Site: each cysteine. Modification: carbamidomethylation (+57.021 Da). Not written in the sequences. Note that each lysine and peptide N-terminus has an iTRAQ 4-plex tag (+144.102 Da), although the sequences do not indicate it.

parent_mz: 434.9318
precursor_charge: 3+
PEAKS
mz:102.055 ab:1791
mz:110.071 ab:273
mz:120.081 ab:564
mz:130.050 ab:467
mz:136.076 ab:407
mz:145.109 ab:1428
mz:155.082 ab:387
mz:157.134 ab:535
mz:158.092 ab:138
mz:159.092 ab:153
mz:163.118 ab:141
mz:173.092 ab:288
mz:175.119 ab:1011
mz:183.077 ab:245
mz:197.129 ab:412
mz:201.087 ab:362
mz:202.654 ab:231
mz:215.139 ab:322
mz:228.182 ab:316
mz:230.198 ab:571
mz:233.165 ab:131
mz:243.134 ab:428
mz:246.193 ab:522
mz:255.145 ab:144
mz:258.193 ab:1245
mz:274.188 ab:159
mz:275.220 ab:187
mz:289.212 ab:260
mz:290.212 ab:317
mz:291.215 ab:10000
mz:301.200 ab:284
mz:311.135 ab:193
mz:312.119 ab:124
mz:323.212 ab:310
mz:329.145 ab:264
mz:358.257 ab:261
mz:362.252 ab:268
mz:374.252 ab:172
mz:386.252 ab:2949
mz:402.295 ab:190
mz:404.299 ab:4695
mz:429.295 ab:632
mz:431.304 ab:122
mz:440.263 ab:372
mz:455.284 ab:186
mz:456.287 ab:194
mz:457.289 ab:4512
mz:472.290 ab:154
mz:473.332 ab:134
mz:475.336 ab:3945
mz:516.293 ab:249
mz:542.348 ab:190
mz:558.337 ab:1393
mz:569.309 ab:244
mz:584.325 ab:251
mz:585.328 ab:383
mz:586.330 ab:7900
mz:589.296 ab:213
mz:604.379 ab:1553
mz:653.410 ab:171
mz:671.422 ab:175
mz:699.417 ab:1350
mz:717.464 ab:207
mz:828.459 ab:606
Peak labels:
291.215 y1 +K
404.299 y2 +L
202.654 y2++
475.336 y3 +A
604.379 y4 +E
717.464 y5 +I
258.193 b1 +L
386.252 b2 +Q
457.289 b3 +A
586.330 b4 +E
699.417 b5 +I
828.459 b6 +E
274.188 y1-NH3
440.263 b3-NH3
569.309 b4-NH3
230.198 a1
358.257 a2
429.295 a3
558.337 a4
671.422 a5
173.092 int. AE-CO
183.077 int. AE-H2O
201.087 int. AE
215.139 int. EI-CO
243.134 int. EI
311.135 int. QAE-H2O
329.145 int. QAE
102.055 Imm-E
145.109 intact tag
Top candidate: LQAEIEALK - 0.99
Chemical formula: C53[13C]6H103N13[15N]2O17
Explained intensity: 83%
Bond coverage: 8 of 8
Order taken from the database: none

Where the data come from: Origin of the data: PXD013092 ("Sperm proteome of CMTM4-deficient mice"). This one is from Mus musculus. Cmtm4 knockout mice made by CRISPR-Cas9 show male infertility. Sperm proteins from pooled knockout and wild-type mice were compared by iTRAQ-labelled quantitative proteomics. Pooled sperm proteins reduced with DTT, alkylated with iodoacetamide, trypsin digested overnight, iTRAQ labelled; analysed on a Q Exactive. Experimental condition: material: sperm; itraq mix: Cmtm4 knockout and wild type. The proteins had been digested by trypsin. Recorded on Q Exactive.